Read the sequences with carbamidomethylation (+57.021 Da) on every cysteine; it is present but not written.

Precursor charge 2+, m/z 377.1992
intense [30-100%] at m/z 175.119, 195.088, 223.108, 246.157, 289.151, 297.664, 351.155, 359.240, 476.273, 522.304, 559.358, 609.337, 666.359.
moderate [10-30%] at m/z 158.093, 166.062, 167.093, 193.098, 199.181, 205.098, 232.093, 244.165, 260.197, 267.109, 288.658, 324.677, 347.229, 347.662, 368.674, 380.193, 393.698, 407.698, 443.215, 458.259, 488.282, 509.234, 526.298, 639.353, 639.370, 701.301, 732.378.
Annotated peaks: y1 at 175.119 | y2 at 246.157 | y3 at 359.240 | y4 at 522.304 | y5 at 609.337 | y6 at 666.359 | b3 at 232.093 | y1-NH3 at 158.093 | y6-H2O^2 at 324.677
Matches:
1. SGSYLAR, probability 99%
Modifications: none
Precursor error: +2.8 ppm
Bond coverage: 6 of 6
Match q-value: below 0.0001
Taxon: Aquifex aeolicus
Residues the ladder does not order: none

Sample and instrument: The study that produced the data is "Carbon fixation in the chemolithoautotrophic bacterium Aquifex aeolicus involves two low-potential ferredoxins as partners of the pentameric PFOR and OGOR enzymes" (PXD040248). Sample species: Aquifex aeolicus. Conditions of this sample: strain: VF5; material: cells; medium: SME mineral medium with thiosulfate under H2/CO2; time: late exponential phase; extract: total protein extract (5% SDS), S-Trap digestion. Protease used: trypsin. The spectra come from Q Exactive, and fragmentation was by HCD.